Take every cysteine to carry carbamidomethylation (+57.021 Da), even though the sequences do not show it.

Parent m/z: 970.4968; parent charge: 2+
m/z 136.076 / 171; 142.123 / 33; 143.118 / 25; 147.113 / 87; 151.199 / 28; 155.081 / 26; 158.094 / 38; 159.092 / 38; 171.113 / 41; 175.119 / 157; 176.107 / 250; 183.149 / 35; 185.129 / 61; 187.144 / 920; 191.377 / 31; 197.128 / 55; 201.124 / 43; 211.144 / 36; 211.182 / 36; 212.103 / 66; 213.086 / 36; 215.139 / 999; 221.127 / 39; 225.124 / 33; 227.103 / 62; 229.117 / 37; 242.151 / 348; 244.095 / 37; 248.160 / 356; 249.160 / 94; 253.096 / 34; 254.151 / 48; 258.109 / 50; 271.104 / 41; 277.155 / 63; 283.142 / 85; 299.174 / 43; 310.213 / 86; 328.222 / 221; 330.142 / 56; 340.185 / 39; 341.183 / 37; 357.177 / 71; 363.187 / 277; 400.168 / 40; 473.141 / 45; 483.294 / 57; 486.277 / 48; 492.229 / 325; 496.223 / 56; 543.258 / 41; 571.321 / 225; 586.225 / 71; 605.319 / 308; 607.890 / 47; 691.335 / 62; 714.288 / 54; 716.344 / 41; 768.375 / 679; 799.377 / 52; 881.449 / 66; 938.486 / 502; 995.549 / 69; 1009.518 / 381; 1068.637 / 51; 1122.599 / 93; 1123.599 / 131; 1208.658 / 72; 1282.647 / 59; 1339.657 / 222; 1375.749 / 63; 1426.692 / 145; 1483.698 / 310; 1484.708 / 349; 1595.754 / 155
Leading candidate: TLLQGSGCLAGIYLEDTK via the M+1 peak (probable, 90%)
Molecular formula: C84H139N21O29S | Monoisotopic mass: 1937.9768 Da | Matched intensity: 74% | Precursor neutral mass: 1938.979 Da (M+1 peak)
Assigned peaks: imm. Y 136.076, int(GI-CO) 143.118, y1 147.113, int(GI) 171.113, int(LA) 185.129, a2 187.144, b2-H2O 197.128, b2 215.139, int(LQ) 242.151, y2 248.160, int(IY-CO) 249.160, int(IY) 277.155, int(LQG) 299.174, b3-H2O 310.213, b3 328.222, int(QGSG) 330.142, y3 363.187, y4 492.229, y5 605.319, y6 768.375, b8-H2O 799.377, y7 881.449, y8 938.486, y9 1009.518, y10 1122.599, y10 isotope 1123.599, y11 1282.647, y12 1339.657, y13 1426.692, y14 1483.698, y14 isotope 1484.708

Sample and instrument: Species: Homo sapiens. Biopsies homogenized in sodium deoxycholate buffer, filter-aided trypsin digestion, ethyl acetate phase inversion cleanup; nanoLC on 50 cm C18 column, 225 min gradient, Q Exactive Plus positive mode DDA top12; technical triplicates. Recorded for this sample: material: colon mucosa biopsy; clinical group: rheumatoid arthritis, gastrointestinal healthy; method: label-free LC-MS/MS, Q Exactive Plus, positive DDA. Enzyme: trypsin. MS2 fragmentation method: HCD.